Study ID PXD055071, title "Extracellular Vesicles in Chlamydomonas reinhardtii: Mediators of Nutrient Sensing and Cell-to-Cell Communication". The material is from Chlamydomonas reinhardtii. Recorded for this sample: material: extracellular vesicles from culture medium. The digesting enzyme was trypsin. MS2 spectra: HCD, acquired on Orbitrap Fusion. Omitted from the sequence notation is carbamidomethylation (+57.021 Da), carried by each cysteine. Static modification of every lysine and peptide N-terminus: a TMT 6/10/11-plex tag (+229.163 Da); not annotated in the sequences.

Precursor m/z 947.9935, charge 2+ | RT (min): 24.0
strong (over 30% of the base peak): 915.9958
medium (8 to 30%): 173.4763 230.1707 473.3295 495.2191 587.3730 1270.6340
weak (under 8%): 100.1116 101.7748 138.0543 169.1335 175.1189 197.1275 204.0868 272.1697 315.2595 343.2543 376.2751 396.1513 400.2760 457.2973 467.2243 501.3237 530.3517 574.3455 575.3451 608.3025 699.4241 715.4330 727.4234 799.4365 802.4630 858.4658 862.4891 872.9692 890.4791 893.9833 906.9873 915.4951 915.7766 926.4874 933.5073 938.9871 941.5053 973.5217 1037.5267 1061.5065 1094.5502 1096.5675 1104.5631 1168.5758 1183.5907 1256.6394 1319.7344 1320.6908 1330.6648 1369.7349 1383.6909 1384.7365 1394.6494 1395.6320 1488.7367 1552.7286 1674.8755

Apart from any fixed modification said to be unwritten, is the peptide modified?
Yes, as follows: oxidation on M7.

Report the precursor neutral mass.
1893.972 Da, which is the difference m/z − 1.00728 multiplied by 2.

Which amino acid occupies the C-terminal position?
Residue: arginine (R).

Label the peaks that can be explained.
y1 175.1189; y5 575.3451; y8 858.4658; y10 1168.5758; y12 1394.6494; y14 1552.7286; b1 343.2543; b2 400.2760; b3 501.3237; b5 727.4234; b6 890.4791; b7 1037.5267; b8 1094.5502; y9-CH4SO 941.5053; y10-CH4SO 1104.5631; y12-CH4SO 1330.6648; y14-CH4SO 1488.7367; b7-CH4SO 973.5217; b10-CH4SO 1256.6394; a1 315.2595; a3 473.3295; a5 699.4241; a6 862.4891; precursor-CH4SO^2 915.9958; precursor-H2O^2 938.9871; cleaved tag 230.1707

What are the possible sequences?
IGTPEYM(ox)GPELISSR (prob. 99%)

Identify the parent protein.
Uncharacterized protein (CHLRE_16g657350v5, A8J8I4), residues 217 to 231.